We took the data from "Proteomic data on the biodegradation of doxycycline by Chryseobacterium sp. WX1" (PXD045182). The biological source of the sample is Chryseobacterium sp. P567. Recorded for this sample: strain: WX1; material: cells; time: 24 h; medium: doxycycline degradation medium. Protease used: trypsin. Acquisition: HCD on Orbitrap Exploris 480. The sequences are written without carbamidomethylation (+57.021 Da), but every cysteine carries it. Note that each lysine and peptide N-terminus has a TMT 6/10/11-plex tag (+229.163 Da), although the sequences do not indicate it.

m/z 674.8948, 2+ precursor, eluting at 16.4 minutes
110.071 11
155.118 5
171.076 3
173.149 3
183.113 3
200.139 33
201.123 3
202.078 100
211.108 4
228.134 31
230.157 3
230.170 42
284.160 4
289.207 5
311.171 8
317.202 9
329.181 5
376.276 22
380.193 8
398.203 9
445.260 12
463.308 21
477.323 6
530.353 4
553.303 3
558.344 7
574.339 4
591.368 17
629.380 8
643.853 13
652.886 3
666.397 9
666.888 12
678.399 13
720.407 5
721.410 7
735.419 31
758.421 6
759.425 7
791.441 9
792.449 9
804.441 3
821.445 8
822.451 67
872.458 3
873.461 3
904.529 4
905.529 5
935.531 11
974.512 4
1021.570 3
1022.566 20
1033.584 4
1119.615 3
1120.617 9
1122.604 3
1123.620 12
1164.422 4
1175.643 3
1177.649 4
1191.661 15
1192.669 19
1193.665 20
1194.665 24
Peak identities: y1 +K (376.276); y2 +T (477.323); y3 +N (591.368); y4 +E (720.407); y5 +A (791.441); y6 +L (904.529); b1 +S (317.202); b2 +Q (445.260); b3 +L (558.344); b4 +A (629.380); b5 +E (758.421); b6 +N (872.458); y3-NH3 (574.339); a1 (289.207); a3 (530.353); intact tag (230.170); y5 M+1 (792.449); b6 M+1 (873.461)
Best match: SQLAENTK
Posterior probability: 99%
Chemical formula: C52[13C]8H103N13[15N]2O19; Mass error: -1.0 ppm; Intensity explained: 23%; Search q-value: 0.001; Cleavage: one end was not made by the enzyme; Order not shown by the fragments: none